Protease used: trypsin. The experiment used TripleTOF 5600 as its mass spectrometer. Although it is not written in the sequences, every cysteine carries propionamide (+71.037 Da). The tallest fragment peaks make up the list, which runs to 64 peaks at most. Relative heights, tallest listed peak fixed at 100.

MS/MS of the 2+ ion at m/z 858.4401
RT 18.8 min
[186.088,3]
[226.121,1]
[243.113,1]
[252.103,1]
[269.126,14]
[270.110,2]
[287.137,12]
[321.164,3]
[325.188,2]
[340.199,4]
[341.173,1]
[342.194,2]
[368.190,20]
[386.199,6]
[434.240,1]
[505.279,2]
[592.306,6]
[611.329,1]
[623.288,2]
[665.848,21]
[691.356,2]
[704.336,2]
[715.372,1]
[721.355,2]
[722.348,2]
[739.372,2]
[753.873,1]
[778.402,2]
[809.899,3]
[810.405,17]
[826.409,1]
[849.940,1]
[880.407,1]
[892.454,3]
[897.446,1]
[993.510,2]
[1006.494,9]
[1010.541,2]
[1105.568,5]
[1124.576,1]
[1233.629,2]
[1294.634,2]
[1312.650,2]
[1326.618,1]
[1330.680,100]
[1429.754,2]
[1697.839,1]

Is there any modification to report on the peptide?
No modifications to list.

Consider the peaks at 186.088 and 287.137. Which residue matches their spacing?
Taking the difference yields 101.049, in agreement with threonine (T), residue mass 101.048.

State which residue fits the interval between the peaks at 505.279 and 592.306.
The spacing of 87.027 matches serine (S), whose residue mass is 87.032.

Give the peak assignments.
321.164 y2 +CK, 434.240 y3 +L, 505.279 y4 +A, 592.306 y5 +S, 778.402 y7 +SV, 892.454 y8 +N, 1006.494 y9 +N, 1105.568 y10 +V, 1233.629 y11 +Q, 1330.680 y12 +P, 665.848 y12++, 1429.754 y13 +V, 715.372 y13++, 186.088 b2 +GQ, 287.137 b3 +T, 386.199 b4 +V, 1124.576 b11, 1312.650 y12-H2O, 269.126 b3-H2O, 270.110 b3-NH3, 368.190 b4-H2O, 849.940 parent-NH3++, 226.121 int(PQ), 325.188 int(VPQ)

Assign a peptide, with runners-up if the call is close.
GQTVPQVNNSVSALCK
Match probability: 99%

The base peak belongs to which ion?
That peak, m/z 1330.680, is y12: the last 12 residues (PQVNNSVSALCK), charge 1+.